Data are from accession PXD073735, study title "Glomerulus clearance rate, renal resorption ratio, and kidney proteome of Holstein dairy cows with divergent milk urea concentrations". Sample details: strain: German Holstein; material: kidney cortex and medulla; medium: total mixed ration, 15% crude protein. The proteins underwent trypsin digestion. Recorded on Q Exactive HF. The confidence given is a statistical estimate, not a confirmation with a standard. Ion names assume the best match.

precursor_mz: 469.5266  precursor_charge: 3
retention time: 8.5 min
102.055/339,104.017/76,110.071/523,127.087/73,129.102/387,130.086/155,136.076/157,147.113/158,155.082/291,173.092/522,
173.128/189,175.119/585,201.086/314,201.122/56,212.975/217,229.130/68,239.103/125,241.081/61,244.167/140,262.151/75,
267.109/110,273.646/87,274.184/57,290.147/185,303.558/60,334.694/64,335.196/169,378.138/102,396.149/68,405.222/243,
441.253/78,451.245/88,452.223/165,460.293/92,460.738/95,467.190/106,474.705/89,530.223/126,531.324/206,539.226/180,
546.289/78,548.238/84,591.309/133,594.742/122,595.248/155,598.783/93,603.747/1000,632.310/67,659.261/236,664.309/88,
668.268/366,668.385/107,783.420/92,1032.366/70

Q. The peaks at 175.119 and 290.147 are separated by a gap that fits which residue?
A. The difference is 115.028, which corresponds to aspartate (D), residue mass 115.027.

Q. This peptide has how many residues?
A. Its length is 11 residues.

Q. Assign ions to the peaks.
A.
* 102.055 = imm(E)
* 173.092 = a2
* 175.119 = y1
* 201.086 = b2
* 290.147 = y2
* 474.705 = y7^2
* 530.223 = y4-18
* 539.226 = y8^2
* 548.238 = y4
* 594.742 = y9-18^2
* 595.248 = y9-18^2+i
* 603.747 = y9^2
* 659.261 = y5-18
* 668.268 = y10^2

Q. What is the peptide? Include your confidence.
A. AEEERDEEEDR - firm, 99%

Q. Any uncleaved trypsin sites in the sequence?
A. It contains 1, located after R5.

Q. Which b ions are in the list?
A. b2.